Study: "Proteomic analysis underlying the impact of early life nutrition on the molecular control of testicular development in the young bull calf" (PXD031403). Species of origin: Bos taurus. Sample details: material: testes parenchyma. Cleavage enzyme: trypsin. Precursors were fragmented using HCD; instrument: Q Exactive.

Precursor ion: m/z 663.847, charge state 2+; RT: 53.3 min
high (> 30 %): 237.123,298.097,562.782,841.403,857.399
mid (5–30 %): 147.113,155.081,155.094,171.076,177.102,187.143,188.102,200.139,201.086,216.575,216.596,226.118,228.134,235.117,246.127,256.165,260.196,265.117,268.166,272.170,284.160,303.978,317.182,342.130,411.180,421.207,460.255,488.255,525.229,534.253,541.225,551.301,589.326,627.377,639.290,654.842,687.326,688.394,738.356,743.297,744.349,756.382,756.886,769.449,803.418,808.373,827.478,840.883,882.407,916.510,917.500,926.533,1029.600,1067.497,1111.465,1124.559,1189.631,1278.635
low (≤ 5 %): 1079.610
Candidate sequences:
1. HC[Carbamidomethyl]ILDVSGNAIK (prob. 99%)
Formula: C56H95N17O18S | Theoretical neutral mass: 1325.6762 Da | Backbone bonds with an ion: 9 of 11 | Measured neutral mass: 1325.679 Da
Explained peaks: [(147.11, "y1"), (260.20, "y2"), (589.33, "y6"), (688.39, "y7"), (803.42, "y8"), (916.51, "y9"), (1029.60, "y10"), (1189.63, "y11"), (298.10, "b2"), (411.18, "b3"), (639.29, "b5"), (738.36, "b6"), (882.41, "b8"), (1067.50, "b10"), (534.25, "b10++"), (654.84, "precursor-H2O++")]